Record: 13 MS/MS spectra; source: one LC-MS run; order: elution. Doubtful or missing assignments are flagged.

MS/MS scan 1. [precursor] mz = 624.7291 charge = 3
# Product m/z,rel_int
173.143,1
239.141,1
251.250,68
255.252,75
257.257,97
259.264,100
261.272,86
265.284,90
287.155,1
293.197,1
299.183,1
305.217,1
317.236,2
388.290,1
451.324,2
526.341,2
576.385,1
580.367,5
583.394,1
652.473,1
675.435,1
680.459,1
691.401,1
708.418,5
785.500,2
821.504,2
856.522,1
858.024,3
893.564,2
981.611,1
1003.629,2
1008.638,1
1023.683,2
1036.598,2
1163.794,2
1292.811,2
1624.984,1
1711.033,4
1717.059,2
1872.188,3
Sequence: (tmtpro)-K(tmtpro)VSQIQEK(tmtpro)
Estimated probability: 90%
Mods: a TMTpro tag on the N-terminus, a TMTpro tag on K1 and a TMTpro tag on K8
Fragment assignments: tag ion 305.217; y1 451.324; b4^2+ 526.341; y2 580.367; y3-17 691.401; y3 708.418; y4 821.504; y6 1036.598; b6 1292.811

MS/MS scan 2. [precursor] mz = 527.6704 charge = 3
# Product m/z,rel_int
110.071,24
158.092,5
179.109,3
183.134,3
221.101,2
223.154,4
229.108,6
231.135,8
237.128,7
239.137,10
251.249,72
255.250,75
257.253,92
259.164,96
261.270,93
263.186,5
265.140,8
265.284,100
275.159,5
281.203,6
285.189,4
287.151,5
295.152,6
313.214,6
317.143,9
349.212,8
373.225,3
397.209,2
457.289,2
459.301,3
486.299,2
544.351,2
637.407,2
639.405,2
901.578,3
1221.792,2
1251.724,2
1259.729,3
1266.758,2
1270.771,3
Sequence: (tmtpro)-LK(tmtpro)VENTIR
Estimated probability: 60%
Next best: something unlisted [40%]
Fragment assignments: y1-17 158.092

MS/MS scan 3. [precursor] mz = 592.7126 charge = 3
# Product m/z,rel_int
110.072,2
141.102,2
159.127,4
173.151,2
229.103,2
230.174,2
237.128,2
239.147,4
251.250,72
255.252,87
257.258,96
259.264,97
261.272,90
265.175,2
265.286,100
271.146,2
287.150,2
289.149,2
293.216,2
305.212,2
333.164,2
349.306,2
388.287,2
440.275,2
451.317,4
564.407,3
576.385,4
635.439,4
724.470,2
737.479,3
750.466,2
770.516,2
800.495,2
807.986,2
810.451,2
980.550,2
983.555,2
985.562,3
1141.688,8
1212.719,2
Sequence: (tmtpro)-K(tmtpro)FAADAIK(tmtpro)
Estimated probability: 90%
Mods: a TMTpro tag on the N-terminus, a TMTpro tag on K1 and a TMTpro tag on K8
Fragment assignments: tag ion 305.212; y1 451.317; y2 564.407; y3 635.439; y4 750.466; b5 1141.688; b6 1212.719

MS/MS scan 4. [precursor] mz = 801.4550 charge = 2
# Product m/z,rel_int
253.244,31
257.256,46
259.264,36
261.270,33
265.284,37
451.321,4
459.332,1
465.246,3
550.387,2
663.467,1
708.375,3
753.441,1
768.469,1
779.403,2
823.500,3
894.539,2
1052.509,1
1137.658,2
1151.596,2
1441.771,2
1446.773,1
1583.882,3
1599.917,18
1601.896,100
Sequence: (tmtpro)-C(cam)SGVAC(cam)LVK(tmtpro)
Estimated probability: 90%
Mods: a TMTpro tag on the N-terminus, carbamidomethylation on C1, carbamidomethylation on C6 and a TMTpro tag on K9
Fragment assignments: y1 451.321; b1 465.246; y2 550.387; y3 663.467; b4 708.375; b5 779.403; y4 823.500; y5 894.539; b7 1052.509; y8 1137.658; b8 1151.596; p 1601.896

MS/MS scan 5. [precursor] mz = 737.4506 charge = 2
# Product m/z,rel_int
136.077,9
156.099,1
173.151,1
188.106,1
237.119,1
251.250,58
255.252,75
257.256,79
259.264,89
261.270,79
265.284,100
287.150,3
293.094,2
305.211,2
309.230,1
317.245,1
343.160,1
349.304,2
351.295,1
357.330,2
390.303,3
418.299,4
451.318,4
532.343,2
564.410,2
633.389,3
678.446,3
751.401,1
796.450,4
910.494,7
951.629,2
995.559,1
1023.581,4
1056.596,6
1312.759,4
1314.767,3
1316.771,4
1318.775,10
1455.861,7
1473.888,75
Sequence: (tmtpro)-IGGTYNLK(tmtpro)
Estimated probability: 90%
Mods: a TMTpro tag on the N-terminus and a TMTpro tag on K8
Fragment assignments: Imm-Y 136.077; a1 390.303; b1 418.299; y1 451.318; b3 532.343; y2 564.410; b4 633.389; y3 678.446; b5 796.450; b6 910.494; b7 1023.581; y7 1056.596; p 1473.888

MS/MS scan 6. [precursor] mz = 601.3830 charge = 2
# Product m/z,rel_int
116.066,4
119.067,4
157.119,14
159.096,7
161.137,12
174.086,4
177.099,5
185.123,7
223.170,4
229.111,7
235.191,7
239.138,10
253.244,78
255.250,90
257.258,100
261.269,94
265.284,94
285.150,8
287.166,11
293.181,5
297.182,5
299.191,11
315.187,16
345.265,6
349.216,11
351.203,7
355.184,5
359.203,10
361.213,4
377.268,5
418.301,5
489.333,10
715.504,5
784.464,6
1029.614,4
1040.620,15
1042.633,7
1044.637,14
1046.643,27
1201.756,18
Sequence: (tmtpro)-LALIQPSR
Estimated probability: 90%
Mods: a TMTpro tag on the N-terminus
Fragment assignments: y3 359.203; b1 418.301; b2 489.333; b4 715.504; y7 784.464; p 1201.756

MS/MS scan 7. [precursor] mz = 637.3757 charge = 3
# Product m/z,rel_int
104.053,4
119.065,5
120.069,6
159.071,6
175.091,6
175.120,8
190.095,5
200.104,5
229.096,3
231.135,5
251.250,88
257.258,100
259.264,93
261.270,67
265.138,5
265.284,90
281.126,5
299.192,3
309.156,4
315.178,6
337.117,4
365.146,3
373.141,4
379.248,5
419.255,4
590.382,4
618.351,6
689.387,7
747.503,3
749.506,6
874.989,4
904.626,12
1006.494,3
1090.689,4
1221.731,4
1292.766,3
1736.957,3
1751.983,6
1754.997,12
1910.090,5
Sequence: (tmtpro)-NAQAMADALLK(tmtpro)R
Estimated probability: 90%
Mods: a TMTpro tag on the N-terminus and a TMTpro tag on K11
Fragment assignments: Imm-M 104.053; y1 175.120; b1 419.255; b3 618.351; b4 689.387; y5 904.626; b7 1006.494; y7 1090.689; y8 1221.731; y9 1292.766

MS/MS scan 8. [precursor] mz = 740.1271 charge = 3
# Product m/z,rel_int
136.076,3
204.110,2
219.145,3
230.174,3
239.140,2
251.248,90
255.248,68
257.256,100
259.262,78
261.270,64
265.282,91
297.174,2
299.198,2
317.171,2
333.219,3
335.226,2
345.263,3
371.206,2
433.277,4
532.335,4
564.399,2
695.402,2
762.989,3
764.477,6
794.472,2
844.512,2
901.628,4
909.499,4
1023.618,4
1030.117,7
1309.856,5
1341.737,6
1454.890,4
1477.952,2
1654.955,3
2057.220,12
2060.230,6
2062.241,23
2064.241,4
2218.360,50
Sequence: (tmtpro)-QVYVDK(tmtpro)LAELK(tmtpro)
Estimated probability: 90%
Mods: a TMTpro tag on the N-terminus, a TMTpro tag on K6 and a TMTpro tag on K11
Fragment assignments: Imm-Y 136.076; b1 433.277; b2 532.335; y2 564.399; b3 695.402; y4 764.477; b4 794.472; b5 909.499; y6 1309.856; b7 1454.890; b9 1654.955; p 2218.360

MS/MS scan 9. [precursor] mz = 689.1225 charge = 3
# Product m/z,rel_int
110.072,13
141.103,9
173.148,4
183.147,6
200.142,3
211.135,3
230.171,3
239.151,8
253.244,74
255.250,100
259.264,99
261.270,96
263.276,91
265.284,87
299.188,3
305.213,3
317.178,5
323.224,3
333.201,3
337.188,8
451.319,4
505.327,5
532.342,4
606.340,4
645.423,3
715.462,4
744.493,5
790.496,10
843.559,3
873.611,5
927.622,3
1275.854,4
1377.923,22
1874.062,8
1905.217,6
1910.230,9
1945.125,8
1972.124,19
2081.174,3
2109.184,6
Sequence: (tmtpro)-LNLVVK(tmtpro)PLEK(tmtpro)
Estimated probability: 90%
Mods: a TMTpro tag on the N-terminus, a TMTpro tag on K6 and a TMTpro tag on K10
Fragment assignments: tag ion 305.213; y1 451.319; b2 532.342; b3 645.423; b4 744.493; y4 790.496; b5 843.559; b6 1275.854

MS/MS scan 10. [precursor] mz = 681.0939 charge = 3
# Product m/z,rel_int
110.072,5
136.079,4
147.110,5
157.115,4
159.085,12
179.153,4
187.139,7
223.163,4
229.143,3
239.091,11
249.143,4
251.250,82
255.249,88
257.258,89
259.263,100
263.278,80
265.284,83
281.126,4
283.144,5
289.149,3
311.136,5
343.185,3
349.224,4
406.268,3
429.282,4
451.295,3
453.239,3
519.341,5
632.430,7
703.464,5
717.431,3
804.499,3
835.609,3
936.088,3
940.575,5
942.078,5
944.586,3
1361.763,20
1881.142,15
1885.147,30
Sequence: (tmtpro)-TILAVTRPFISSK(tmtpro)
Estimated probability: 85%
Next best: something unlisted [15%]
Mods: a TMTpro tag on the N-terminus and a TMTpro tag on K13
Fragment assignments: b1 406.268; b2 519.341; b3 632.430; b4 703.464

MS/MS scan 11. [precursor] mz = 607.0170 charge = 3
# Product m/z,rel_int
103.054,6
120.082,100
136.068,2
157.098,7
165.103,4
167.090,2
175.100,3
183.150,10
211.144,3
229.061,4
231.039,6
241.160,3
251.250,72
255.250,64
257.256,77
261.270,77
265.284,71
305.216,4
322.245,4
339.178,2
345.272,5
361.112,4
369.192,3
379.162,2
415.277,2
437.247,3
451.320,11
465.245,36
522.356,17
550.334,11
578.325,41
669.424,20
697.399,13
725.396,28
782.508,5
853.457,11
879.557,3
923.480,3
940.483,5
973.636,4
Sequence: (tmtpro)-C(cam)LFQSPLFAK(tmtpro)
Estimated probability: 99%
Mods: a TMTpro tag on the N-terminus, carbamidomethylation on C1 and a TMTpro tag on K10
Fragment assignments: Imm-F 120.082; internal-PL-28 183.150; internal-PL 211.144; tag ion 305.216; a1 437.247; y1 451.320; b1 465.245; y2 522.356; a2 550.334; b2 578.325; y3 669.424; a3 697.399; b3 725.396; y4 782.508; b4 853.457; y5 879.557; b5 940.483

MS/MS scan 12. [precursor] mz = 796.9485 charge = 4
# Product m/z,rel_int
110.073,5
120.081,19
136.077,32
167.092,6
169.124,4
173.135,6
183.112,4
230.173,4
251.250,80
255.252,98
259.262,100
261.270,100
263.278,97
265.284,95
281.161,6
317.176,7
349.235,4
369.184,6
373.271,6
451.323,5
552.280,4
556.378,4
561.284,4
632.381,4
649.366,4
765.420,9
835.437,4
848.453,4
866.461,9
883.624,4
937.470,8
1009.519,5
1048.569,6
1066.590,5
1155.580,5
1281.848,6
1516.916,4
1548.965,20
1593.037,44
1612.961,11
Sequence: (tmtpro)-MTLDTLSIYETPSM(ox)GLLDK(tmtpro)K(tmtpro)
Estimated probability: 90%
Mods: a TMTpro tag on the N-terminus, oxidation on M14, a TMTpro tag on K19 and a TMTpro tag on K20
Fragment assignments: Imm-Y 136.077; y1 451.323; y4^2+ 556.378; b3-18 632.381; b4 765.420; b5-18 848.453; b5 866.461; y2 883.624; b7-18 1048.569; b7 1066.590; y6 1281.848; y9-64 1548.965; y9 1612.961

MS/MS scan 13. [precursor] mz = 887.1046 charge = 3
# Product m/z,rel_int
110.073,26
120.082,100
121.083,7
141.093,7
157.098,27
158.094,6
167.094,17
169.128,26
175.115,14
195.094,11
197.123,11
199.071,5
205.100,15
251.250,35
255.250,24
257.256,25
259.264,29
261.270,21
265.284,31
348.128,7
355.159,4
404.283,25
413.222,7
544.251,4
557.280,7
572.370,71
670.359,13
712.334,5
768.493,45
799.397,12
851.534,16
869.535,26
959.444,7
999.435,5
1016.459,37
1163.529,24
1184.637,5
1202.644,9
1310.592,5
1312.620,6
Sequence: (tmtpro)-VPAPVTMDSFFFGC(cam)ELSGHTR
Estimated probability: 99%
Mods: a TMTpro tag on the N-terminus and carbamidomethylation on C14
Fragment assignments: Imm-H 110.073; Imm-F 120.082; y1-17 158.094; b1 404.283; y3 413.222; y5 557.280; b3 572.370; y6 670.359; b5 768.493; y7 799.397; b6-18 851.534; b6 869.535; y8 959.444; y9-17 999.435; y9 1016.459; y10 1163.529; b9-18 1184.637; b9 1202.644; y11 1310.592

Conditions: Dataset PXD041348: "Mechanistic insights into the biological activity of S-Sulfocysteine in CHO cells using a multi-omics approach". Material from Cricetulus griseus was analysed. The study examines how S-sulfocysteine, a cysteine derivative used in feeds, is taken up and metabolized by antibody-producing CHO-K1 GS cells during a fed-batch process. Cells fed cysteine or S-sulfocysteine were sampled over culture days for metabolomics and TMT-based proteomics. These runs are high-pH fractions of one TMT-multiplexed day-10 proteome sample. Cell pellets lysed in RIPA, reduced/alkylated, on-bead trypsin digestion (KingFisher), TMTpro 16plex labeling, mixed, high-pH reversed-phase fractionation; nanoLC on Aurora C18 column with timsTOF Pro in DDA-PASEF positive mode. Recorded for this sample: run type: fraction series; strain: CHO-K1 GS; material: cells; extract: tryptic peptides, high pH reversed-phase fraction; fraction: fraction 4. The proteins were cleaved with trypsin. For these measurements the instrument was timsTOF Pro.